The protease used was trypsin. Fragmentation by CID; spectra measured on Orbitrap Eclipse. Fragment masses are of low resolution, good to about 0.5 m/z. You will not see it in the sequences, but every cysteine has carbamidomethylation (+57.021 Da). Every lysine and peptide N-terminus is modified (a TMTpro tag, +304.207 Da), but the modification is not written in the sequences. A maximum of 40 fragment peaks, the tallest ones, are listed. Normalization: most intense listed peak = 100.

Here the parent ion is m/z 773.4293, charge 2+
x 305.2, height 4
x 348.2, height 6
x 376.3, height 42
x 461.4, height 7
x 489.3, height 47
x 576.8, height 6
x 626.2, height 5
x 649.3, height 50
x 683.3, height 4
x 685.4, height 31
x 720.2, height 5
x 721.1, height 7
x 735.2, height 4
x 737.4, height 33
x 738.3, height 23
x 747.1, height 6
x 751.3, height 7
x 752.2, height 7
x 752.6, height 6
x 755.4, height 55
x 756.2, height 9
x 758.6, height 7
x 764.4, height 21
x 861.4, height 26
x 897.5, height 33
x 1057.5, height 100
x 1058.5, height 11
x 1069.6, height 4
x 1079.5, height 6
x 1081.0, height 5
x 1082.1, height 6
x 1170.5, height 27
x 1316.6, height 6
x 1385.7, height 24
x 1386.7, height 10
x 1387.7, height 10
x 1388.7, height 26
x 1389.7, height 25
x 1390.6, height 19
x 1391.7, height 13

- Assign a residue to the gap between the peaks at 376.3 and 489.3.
  The observed gap, 113.0, agrees with the residue mass of leucine or isoleucine (L/I), 113.1.

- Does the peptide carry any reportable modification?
  Nope.

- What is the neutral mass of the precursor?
  Evaluating 2 × (m/z − 1.00728) gives 1544.844 Da.

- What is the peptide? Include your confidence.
  ALPVPDTASQSR, probability 0.99

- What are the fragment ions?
  1057.5 (y(10)), 649.3 (y(6)), 489.3 (b(2)), 376.3 (b(1)), 897.5 (b(6)), 685.4 (b(4)), 1170.5 (y(11)), 861.4 (y(8)), 1058.5 (y(10) iso1), 461.4 (a(2)), 576.8 (y(11)-H2O^2), 348.2 (a(1)), 1069.6 (b(8))

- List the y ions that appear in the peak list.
  y6, y8, y10 and y11.